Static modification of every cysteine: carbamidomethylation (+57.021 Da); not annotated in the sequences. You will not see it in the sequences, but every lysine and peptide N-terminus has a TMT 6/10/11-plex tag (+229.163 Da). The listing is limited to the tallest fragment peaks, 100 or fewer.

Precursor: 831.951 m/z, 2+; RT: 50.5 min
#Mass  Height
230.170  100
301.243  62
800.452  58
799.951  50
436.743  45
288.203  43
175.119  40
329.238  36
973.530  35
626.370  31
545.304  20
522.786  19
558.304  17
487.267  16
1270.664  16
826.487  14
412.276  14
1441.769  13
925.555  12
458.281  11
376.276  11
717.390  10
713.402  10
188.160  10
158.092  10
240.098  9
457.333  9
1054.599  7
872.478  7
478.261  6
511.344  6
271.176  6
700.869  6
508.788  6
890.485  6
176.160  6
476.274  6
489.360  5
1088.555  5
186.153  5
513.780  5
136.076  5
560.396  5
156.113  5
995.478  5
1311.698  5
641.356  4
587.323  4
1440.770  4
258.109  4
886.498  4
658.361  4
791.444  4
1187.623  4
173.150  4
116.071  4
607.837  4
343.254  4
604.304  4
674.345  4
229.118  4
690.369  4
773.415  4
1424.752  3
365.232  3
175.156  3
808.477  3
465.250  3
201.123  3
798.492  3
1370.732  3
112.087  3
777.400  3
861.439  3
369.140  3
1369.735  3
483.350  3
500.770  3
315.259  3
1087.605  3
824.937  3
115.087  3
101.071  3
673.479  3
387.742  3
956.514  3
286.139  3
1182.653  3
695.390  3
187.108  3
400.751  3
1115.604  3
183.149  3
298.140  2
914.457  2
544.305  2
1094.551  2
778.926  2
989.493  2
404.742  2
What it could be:
1. VM(+15.99)VDSLVEQEIR (0.99)
Mods: oxidation on M2; Formula: C68[13C]4H124N17[15N]O24S; Calculated monoisotopic mass: 1661.8861 Da; Explained intensity: 65%; Backbone bonds with an ion: 10 of 11; From protein: Nuclear pore complex protein Nup107 (Nup107, Q8BH74); Species: Mus musculus
Ions assigned:
y1 175.119
y2 288.203
y4 545.304
y5 674.345
y6 773.415
y7 886.498
y8 973.530
y8 2+ 487.267
y9 1088.555
y10 1187.623
b1 329.238
b2 476.274
b4 690.369
b5 777.400
b6 890.485
y1-NH3 158.092
y2-NH3 271.176
y8-H2O 2+ 478.261
y11-CH4SO 1270.664
b2-CH4SO 412.276
b3-CH4SO 511.344
b4-CH4SO 626.370
b5-CH4SO 713.402
b6-CH4SO 826.487
b6-H2O 872.478
b7-CH4SO 925.555
b8-CH4SO 1054.599
b9-CH4SO 1182.653
b10-CH4SO 1311.698
a1 301.243
parent-CH4SO 2+ 799.951
Imm-Q 101.071
Imm-R-NH3 112.087
whole tag 230.170
parent-CH4SO 2+ iso1 800.452

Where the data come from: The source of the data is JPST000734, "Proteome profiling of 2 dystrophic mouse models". Source organism: Mus musculus. The sample: strain: C57BL/6 background; material: tibialis anterior muscle; health: mixed: healthy and Duchenne muscular dystrophy models; time: 16 weeks of age; multiplexed genotypes: wild type, mdx, mdx52 (3 mice each); fraction: IEF fraction 25. Peptides were generated by digestion with trypsin. The measurements used Q Exactive as the mass spectrometer and HCD for fragmentation.